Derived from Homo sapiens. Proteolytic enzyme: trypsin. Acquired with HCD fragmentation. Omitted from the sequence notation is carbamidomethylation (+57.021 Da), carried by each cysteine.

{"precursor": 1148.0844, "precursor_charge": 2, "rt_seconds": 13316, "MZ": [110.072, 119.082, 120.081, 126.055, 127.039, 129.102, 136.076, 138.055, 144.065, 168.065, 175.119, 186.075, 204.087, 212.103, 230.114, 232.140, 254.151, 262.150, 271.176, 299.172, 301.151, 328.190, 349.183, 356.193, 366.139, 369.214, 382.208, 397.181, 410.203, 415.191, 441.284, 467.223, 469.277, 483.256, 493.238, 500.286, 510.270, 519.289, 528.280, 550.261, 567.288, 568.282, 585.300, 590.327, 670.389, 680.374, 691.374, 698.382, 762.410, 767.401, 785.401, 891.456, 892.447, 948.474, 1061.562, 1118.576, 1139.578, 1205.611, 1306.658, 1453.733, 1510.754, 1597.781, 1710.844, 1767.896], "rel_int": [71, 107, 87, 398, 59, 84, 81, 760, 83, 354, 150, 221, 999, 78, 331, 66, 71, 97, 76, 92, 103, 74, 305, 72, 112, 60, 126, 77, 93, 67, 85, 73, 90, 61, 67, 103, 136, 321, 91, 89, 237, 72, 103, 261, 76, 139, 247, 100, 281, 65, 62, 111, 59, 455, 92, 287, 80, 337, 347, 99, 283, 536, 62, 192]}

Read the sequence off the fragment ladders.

The precursor sits at m/z 1148.0844 with charge 2+, so the neutral mass is 2294.154 Da.

Starting from water plus a proton (19.018), the y series reads from the C-terminus:
y1 175.119: +156.101 = R
y2 262.150: +87.031 = S
y3 349.183: +87.033 = S
y5 519.289: +170.106 = a gap that could be A + V, or G + L/I
y6 590.327: +71.038 = A
y7 691.374: +101.047 = T
y8 762.410: +71.036 = A
y9 891.456: +129.046 = E
y10 948.474: +57.018 = G
y11 1061.562: +113.088 = L/I
y12 1118.576: +57.014 = G
y13 1205.611: +87.035 = S
y14 1306.658: +101.047 = T
y15 1453.733: +147.075 = F
y16 1510.754: +57.021 = G
y17 1597.781: +87.027 = S
y19 1767.896: +170.115 = a gap that could be A + V, or G + L/I
From the final y ion to the whole peptide (MH+): 527.27 = residues not identified by this step

Start at 1.007 (a proton) and follow the b series from the N-terminus:
b2 230.114: +229.107 = a gap that could be Q + T
b3 301.151: +71.037 = A
b? 415.191: +114.040 = tentatively N, or G + G
b? 528.280: +113.089 = L/I
b? 585.300: +57.020 = G
b? 698.382: +113.082 = L/I

These singly charged ions give only part of the sequence: (229.107 Da)A(114.040 Da)LGLSGFTSGLGEATA(170.106 Da)SSR. Mass does not tell L from I, so L stands for either.

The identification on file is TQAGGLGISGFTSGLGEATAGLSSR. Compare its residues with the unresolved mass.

The gap of 229.107 is TQ, calculated 229.106.
The gap of 114.040 is GG, calculated 114.043.
The gap of 170.106 is GL, calculated 170.106.
Its calculated mass is 2294.150 Da, and the precursor gives 2294.154.

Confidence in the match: 99%
Marked peaks: immonium F 120.081, y1 175.119, b2-H2O 212.103, b2 230.114, y2 262.150, AGGL internal 299.172, b3 301.151, y3 349.183, b5-H2O 397.181, b5 415.191, a6 500.286, b6-H2O 510.270, y5 519.289, b6 528.280, b7-H2O 567.288, b7 585.300, y6 590.327, a8 670.389, b8-H2O 680.374, y7 691.374, b8 698.382, y8 762.410, b9-H2O 767.401, y9 891.456, y10 948.474, y11 1061.562, y12 1118.576, p-NH3^2 1139.578, y13 1205.611, y14 1306.658, y15 1453.733, y16 1510.754, y17 1597.781, y19 1767.896